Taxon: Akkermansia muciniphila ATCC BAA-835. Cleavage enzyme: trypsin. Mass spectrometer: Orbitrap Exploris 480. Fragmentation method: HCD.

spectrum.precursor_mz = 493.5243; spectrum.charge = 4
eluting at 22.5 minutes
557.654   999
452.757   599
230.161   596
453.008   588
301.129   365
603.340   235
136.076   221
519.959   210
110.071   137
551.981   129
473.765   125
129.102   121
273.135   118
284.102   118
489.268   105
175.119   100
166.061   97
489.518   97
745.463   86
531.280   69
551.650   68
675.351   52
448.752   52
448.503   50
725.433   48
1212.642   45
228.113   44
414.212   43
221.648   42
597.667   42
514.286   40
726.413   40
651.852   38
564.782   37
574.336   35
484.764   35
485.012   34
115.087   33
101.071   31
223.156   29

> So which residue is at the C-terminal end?
Arginine, written R.

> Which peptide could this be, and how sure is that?
YHIVRGALDCLGVDKRR
Posterior probability: 99%

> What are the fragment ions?
110.071 H immonium
136.076 Y immonium
175.119 y1+
221.648 y3-NH3++
230.161 y3++
273.135 a2+
301.129 b2+
414.212 b3+
452.757 y16++++
453.008 y16++++ 13C
473.765 y8++
489.268 precursor-NH3++++
489.518 precursor-NH3++++ 13C
519.959 y14+++
531.280 y9++
557.654 y15+++
564.782 b10++
574.336 y4+
603.340 y16+++
651.852 y12++